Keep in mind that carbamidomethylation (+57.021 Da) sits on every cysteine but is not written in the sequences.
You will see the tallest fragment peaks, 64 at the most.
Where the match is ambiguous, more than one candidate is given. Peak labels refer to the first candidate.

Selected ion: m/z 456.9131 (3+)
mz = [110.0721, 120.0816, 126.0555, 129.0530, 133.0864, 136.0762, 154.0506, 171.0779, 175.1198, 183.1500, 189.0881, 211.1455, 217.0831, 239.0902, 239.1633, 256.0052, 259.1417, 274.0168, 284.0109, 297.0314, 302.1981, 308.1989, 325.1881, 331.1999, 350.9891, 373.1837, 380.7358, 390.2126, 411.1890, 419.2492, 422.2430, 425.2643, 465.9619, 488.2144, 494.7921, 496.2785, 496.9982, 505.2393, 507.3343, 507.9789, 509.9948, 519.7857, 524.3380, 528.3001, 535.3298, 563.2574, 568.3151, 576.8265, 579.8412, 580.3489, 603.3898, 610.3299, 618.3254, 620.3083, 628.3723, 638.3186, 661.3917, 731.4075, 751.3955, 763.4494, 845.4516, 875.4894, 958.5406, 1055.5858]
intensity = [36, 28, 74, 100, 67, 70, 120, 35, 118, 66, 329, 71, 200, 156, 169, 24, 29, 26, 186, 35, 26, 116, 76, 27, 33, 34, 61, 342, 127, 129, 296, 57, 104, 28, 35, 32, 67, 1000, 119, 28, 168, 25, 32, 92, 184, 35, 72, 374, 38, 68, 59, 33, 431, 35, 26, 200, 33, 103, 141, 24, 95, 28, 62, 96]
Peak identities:
175.1198  y1
390.2126  y3
505.2393  y4
618.3254  y5
731.4075  y6
845.4516  y7
958.5406  y8
1055.5858  y9
528.3001  y9++
576.8265  y10++
217.0831  b2
411.1890  b4
638.3186  b6
751.3955  b7
259.1417  y2-NH3
373.1837  y3-NH3
488.2144  y4-NH3
519.7857  y9-NH3++
568.3151  y10-NH3++
620.3083  b6-H2O
189.0881  a2
183.1500  int(PL-CO)
211.1455  int(PL)
308.1989  int(PPL)
325.1881  int(PLN)
422.2430  int(PPLN)
535.3298  int(PPLNL)
First choice: SEPPLNLLDNTR [99%]
Mods: none; Chemical formula: C58H97N17O21; Calculated mass: 1367.7045 Da; Intensity explained: 67%; Backbone bonds with an ion: 9 of 11; Protein: Sodium/hydrogen exchanger 6 (SLC9A6, Q92581); Position in protein: 686-697; Protein's organism: Homo sapiens; Residues the ladder does not order: S1-E2, N10-T11

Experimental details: Sample species: Homo sapiens. Fragmentation: HCD.